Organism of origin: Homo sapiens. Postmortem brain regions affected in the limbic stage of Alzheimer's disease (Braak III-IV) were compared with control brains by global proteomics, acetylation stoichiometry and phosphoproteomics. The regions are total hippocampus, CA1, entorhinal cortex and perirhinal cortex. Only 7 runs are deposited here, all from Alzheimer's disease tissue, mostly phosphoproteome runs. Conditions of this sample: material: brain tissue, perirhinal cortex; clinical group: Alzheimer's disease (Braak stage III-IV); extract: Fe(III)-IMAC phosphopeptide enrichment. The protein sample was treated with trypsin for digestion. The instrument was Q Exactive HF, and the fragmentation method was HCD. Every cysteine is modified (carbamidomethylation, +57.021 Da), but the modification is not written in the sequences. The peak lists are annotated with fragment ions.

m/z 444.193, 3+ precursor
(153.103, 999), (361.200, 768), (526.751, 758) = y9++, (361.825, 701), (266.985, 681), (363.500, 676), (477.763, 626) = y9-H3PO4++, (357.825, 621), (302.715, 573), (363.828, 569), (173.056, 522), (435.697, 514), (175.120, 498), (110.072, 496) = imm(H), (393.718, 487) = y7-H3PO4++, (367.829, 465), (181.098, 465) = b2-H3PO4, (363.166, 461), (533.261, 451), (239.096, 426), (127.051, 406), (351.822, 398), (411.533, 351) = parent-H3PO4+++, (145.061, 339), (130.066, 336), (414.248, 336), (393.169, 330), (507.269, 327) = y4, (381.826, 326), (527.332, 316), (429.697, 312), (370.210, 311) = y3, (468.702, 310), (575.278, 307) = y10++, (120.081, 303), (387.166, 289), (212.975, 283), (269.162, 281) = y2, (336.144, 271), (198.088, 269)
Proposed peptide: T[+79.9663]PPAS[+79.9663]PLHTHI
Match probability: 99%
Other candidates: none close
Molecular formula: C53H85N15O21P2
Theoretical neutral mass: 1329.5520 Da
Bond coverage: 5 of 10
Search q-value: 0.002
Protein's organism: Homo sapiens
Order not fixed by the main ion series: P3-L7, H10-I11